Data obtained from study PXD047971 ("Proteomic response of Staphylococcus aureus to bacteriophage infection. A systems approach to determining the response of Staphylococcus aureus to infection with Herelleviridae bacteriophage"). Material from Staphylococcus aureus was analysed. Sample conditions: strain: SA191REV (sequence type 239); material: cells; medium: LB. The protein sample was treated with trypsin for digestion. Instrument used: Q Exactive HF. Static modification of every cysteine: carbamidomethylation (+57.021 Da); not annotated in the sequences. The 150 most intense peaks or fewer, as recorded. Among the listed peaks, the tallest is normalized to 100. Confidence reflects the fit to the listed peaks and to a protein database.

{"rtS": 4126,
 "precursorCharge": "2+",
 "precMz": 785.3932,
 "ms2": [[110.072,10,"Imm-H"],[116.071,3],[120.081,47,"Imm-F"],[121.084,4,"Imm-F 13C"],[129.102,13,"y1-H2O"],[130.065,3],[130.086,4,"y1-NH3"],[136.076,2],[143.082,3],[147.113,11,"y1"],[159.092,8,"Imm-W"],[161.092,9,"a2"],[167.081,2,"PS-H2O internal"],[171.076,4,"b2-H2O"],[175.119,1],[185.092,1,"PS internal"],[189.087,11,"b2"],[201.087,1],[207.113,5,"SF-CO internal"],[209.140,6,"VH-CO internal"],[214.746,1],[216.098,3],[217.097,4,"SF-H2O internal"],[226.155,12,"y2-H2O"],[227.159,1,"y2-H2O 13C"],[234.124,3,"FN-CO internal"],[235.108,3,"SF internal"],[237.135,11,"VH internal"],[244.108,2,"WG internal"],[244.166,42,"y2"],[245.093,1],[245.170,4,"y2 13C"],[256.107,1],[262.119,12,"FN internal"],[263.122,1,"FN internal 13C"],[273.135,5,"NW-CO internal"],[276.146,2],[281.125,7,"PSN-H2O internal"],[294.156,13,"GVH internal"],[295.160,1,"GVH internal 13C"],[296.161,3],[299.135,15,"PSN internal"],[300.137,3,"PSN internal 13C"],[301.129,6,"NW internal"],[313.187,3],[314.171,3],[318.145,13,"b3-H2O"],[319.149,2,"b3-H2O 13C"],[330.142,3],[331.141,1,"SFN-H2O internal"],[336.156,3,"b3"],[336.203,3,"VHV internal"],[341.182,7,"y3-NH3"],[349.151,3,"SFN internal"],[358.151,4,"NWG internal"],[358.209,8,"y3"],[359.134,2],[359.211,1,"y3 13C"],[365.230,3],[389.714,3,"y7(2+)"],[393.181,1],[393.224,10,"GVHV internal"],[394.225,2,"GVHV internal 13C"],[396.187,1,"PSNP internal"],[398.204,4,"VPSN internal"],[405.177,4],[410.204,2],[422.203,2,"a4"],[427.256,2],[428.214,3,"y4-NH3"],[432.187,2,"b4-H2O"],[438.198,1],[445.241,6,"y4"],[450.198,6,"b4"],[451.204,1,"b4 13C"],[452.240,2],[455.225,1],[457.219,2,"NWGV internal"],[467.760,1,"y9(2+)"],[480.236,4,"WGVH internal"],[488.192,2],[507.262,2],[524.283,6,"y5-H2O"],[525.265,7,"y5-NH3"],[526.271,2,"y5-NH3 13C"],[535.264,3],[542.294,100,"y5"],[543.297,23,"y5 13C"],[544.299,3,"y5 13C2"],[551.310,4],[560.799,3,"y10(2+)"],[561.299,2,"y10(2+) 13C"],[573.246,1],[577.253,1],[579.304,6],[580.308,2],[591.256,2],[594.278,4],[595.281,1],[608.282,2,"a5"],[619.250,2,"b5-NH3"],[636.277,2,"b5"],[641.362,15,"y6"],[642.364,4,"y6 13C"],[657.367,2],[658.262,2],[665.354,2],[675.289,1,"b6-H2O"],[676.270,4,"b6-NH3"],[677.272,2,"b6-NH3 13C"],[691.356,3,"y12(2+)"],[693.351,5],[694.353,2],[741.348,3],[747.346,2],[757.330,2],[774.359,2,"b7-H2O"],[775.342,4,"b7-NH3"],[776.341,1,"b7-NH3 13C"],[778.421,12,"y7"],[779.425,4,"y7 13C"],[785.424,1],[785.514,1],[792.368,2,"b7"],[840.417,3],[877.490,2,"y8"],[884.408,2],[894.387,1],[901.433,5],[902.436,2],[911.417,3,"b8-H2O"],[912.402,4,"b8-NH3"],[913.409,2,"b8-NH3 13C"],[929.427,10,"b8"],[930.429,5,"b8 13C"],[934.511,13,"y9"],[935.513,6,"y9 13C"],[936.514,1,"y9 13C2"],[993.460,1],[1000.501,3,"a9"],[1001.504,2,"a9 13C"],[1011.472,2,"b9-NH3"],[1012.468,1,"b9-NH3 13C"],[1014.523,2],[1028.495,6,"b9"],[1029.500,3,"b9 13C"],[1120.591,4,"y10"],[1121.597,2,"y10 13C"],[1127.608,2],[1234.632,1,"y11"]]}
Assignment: TSFNWGVHVPSNPK
Estimated confidence: 0.99
Other candidates: none
Elemental formula: C72H104N20O20
Precursor mass error: -1.1 ppm
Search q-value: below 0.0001
Source protein: Methionine--tRNA ligase (metG, P67578)
Residues: 218-231
Species: Staphylococcus aureus
Precursor neutral mass: 1568.772 Da
Further peaks fit a co-eluting peptide: SQNIILEDTPQGVR (2+, m/z 785.42): 175.12 -> y1, 216.10 -> b2, 330.14 -> b3, 657.37 -> y6, 901.43 -> y8, 1014.52 -> y9, 1127.61 -> y10